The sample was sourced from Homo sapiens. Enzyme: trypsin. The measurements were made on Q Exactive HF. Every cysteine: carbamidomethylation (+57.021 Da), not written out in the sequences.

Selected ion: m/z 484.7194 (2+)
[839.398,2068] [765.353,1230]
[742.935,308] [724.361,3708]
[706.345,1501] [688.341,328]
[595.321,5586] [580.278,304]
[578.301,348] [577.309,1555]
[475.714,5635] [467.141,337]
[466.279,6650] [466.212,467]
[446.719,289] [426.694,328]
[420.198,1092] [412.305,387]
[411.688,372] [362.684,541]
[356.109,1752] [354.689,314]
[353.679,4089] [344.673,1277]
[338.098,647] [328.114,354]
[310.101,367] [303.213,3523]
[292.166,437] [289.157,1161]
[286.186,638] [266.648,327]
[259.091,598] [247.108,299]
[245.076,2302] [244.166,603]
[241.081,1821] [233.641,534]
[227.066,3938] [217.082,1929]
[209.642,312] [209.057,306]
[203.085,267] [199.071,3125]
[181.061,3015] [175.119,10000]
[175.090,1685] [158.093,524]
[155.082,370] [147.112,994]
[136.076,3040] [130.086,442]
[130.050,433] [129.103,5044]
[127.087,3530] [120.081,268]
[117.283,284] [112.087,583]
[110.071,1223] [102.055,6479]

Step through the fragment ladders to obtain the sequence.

The precursor m/z of 484.7194 at charge 2+ translates to a neutral mass of 967.424 Da.

Beginning at water plus a proton (19.018), read the y ions from the C-terminus:
y1 175.119: +156.101 = R
y2 303.213: +128.094 = K
y3 466.279: +163.066 = Y
y4 595.321: +129.042 = E
y5 724.361: +129.040 = E
y6 839.398: +115.037 = D
Delta mass, final y ion to intact peptide (MH+): 129.03 = E

Match: EDEEYKR, calculated mass 967.425 Da.

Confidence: secure, 99%
What each peak is: 175.119 [y1+] | 466.279 [y3+] | 102.055 [a1+] | 475.714 [prec-H2O++] | 595.321 [y4+] | 353.679 [y5-H2O++] | 227.066 [b2-H2O+] | 724.361 [y5+] | 303.213 [y2+] | 136.076 [Y immonium] | 245.076 [b2+] | 839.398 [y6+] | 217.082 [a2+] | 241.081 [internal-EE-H2O] | 356.109 [b3-H2O+] | 577.309 [y4-H2O+] | 706.345 [y5-H2O+] | 289.157 [y4-H2O++] | 420.198 [y6++] | 286.186 [y2-NH3+] | 259.091 [internal-EE] | 112.087 [R-NH3 immonium] | 362.684 [y5++] | 158.093 [y1-NH3+] | 292.166 [internal-YK] | 411.688 [y6-NH3++] | 578.301 [y4-NH3+]